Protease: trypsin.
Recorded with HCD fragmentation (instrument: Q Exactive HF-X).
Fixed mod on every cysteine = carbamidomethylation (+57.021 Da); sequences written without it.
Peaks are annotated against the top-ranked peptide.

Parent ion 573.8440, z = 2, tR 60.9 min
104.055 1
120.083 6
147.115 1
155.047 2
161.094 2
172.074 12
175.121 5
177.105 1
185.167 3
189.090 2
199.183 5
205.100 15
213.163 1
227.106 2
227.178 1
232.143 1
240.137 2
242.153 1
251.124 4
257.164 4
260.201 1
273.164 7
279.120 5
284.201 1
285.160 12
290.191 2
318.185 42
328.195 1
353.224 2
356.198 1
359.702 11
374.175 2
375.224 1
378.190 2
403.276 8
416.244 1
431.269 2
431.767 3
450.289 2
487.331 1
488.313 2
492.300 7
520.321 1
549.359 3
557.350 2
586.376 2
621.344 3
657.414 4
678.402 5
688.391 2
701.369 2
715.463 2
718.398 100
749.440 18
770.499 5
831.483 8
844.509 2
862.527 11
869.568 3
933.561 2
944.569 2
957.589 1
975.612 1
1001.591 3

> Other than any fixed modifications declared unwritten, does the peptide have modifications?
No, there is none to report.

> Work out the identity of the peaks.
120.083 imm(F) | 155.047 b(2)-NH3 | 172.074 b(2) | 175.121 y(1) | 257.164 a(3) | 285.160 b(3) | 375.224 y(6)(2+) | 431.767 y(7)(2+) | 450.289 y(3) | 488.313 y(8)(2+) | 549.359 y(4) | 678.402 y(5) | 749.440 y(6) | 844.509 y(7)-H2O | 862.527 y(7) | 975.612 y(8)

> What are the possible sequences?
GNIIAEVFKR 99%